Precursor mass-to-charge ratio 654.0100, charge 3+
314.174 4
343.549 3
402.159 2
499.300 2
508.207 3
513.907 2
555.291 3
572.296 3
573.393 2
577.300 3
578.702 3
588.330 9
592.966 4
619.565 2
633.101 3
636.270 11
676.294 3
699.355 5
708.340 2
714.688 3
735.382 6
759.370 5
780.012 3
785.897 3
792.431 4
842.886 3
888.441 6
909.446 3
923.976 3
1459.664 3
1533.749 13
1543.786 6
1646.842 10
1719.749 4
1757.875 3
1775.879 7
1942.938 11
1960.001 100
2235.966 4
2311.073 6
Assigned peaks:
  508.21 y4
  636.27 y5
  1533.75 y13
  1646.84 y14
  1775.88 y15
  888.44 y15^2
  923.98 y16^2
  314.17 b3
  1757.88 y15-H2O
  1960.00 precursor
Rank 1: LAELEEALQKAKQDM(+15.99)AR
P(correct): 0.90
PTMs: oxidation on M15
Intensity explained: 58%
Cleavages seen: 6 of 16
Taxon: Homo sapiens
Neutral mass: 1959.008 Da

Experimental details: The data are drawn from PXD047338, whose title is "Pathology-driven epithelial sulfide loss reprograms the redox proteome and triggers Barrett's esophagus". Sample from Homo sapiens. Sample conditions: material: esophageal biopsy. The sample was digested using trypsin. Instrument | timsTOF Pro 2.